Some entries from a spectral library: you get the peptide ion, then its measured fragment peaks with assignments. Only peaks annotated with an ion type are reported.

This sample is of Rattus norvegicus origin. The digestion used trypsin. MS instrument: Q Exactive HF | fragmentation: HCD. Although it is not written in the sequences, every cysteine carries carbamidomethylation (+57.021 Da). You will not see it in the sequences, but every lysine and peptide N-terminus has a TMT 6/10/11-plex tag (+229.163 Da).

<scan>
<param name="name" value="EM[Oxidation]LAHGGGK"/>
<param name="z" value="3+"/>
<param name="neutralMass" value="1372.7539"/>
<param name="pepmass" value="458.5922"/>
<mz_values>102.056 110.072 230.171 342.704 359.216 376.276 414.222 426.251 433.301 437.262 490.319 506.249 547.341 555.333 619.338 626.373 684.403 690.368</mz_values>
<intensity_values>4 100 41 23 5 14 4 9 4 27 18 8 62 8 12 28 7 17</intensity_values>
<label>"imm. E" "imm. H" "whole tag" "y5(2+)" "b1" "y1" "b5(2+)" "y7-NH3(2+)" "y2" "parent-CH4SO(3+)" "y3" "b2" "y4" "b3-CH4SO" "b3" "b4-CH4SO" "y5" "b4"</label>
</scan>
Match confidence: almost certain

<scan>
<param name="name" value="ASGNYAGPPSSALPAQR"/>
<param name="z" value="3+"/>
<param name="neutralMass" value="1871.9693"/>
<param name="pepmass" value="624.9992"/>
<mz_values>136.076 175.119 230.171 417.268 445.262 471.267 512.283 559.305 584.356 655.386 722.369 742.430 765.412 793.406 829.451 850.429 926.507 1023.566 1080.578</mz_values>
<intensity_values>48 24 100 11 40 36 51 49 15 16 44 21 11 32 20 78 75 10 19</intensity_values>
<label>"imm. Y" "y1" "whole tag" "a3" "b3" "y4" "y10(2+)" "b4" "y5" "y6" "b5" "y7" "a6" "b6" "y8" "b7" "y9" "y10" "y11"</label>
</scan>
Match confidence: almost certain

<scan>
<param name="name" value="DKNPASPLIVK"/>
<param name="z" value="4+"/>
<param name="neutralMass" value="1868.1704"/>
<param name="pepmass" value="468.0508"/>
<mz_values>230.171 376.276 408.753 475.346 492.800 527.309 536.315 575.839 584.845 588.429 641.384</mz_values>
<intensity_values>22 100 20 39 13 26 24 4 4 15 20</intensity_values>
<label>"whole tag" "y1" "b3(2+)" "y2" "b5(2+)" "b6-H2O(2+)" "b6(2+)" "b7-H2O(2+)" "b7(2+)" "y3" "b8(2+)"</label>
</scan>
Match confidence: almost certain

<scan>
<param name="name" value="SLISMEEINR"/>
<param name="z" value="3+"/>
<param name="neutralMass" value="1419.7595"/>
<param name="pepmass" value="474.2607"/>
<mz_values>102.056 104.053 112.087 175.119 191.085 219.080 230.171 233.095 241.082 259.092 261.091 272.135 289.162 317.202 385.221 402.243 412.277 430.287 513.279 515.376 531.289 543.372 612.393 630.404 642.321 660.332 743.436 761.442 791.368 878.401 890.481</mz_values>
<intensity_values>41 67 5 30 17 9 42 5 5 9 6 19 26 25 5 35 5 100 7 11 58 63 43 76 19 82 5 11 19 21 7</intensity_values>
<label>"imm. E" "imm. M" "imm. R-NH3" "y1" "internal SM-CO" "internal SM" "whole tag" "internal ME-CO" "internal EE-H2O" "internal EE" "internal ME" "y2-NH3" "y2" "b1" "y3-NH3" "y3" "b2-H2O" "b2" "y4-H2O" "a3" "y4" "b3" "b4-H2O" "b4" "y5-H2O" "y5" "b5-H2O" "b5" "y6" "y7" "b6"</label>
</scan>
Match confidence: almost certain

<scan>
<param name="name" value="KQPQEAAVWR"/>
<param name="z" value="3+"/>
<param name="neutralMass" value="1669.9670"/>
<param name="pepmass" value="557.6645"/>
<mz_values>112.087 158.092 159.092 175.119 230.171 294.218 344.172 358.248 470.805 531.308 535.324 551.660 551.989 570.840 602.347 606.364 655.897 731.388 748.930 749.429 956.494</mz_values>
<intensity_values>14 16 31 87 100 16 12 39 11 8 26 13 34 30 24 66 50 13 15 16 40</intensity_values>
<label>"imm. R-NH3" "y1-NH3" "imm. W" "y1" "whole tag" "b1(2+)" "y2-NH3" "b2(2+)" "b4(2+)" "y4" "b5(2+)" "parent-H2O(3+)" "parent-NH3(3+)" "b6(2+)" "y5" "b7(2+)" "b8(2+)" "y6" "b9(2+)" "b9(2+) 13C" "y8"</label>
</scan>
Match confidence: almost certain